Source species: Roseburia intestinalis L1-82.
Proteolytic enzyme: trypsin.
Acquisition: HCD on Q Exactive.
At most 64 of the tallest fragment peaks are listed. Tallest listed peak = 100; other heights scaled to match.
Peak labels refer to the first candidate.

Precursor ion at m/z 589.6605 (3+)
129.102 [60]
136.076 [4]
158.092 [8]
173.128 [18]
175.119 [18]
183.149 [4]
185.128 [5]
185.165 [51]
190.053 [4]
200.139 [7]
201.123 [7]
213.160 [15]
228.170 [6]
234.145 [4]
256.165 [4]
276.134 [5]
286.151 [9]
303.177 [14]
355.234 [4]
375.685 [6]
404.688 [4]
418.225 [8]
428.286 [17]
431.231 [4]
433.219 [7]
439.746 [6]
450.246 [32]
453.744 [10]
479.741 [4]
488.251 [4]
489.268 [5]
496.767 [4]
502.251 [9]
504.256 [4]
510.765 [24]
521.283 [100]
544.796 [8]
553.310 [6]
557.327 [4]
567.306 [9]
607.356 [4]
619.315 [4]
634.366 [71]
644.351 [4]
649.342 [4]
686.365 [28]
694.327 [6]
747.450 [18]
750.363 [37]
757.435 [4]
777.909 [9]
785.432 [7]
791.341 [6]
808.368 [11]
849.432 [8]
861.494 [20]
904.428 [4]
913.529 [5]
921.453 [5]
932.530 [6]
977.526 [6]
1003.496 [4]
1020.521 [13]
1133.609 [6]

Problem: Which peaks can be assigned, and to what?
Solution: y(1)-NH3 158.092 | y(1) 175.119 | int. IA 185.128 | a(2) 185.165 | b(2) 213.160 | int. VK 228.170 | int. AFG 276.134 | y(3)-NH3 286.151 | y(3) 303.177 | b(7)++ 418.225 | y(4)-NH3 433.219 | y(4) 450.246 | b(8)++ 453.744 | b(9)-NH3++ 502.251 | y(5)-NH3 504.256 | b(9)++ 510.765 | y(5) 521.283 | b(10)++ 567.306 | b(5) 607.356 | y(6) 634.366 | y(12)++ 649.342 | y(7) 747.450 | y(14)++ 777.909 | y(8) 861.494 | y(9) 932.530 | b(9)-NH3 1003.496 | b(9) 1020.521 | b(10) 1133.609

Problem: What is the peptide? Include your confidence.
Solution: LVKEHNNANIIAFGAR
Conf.: very high, 99%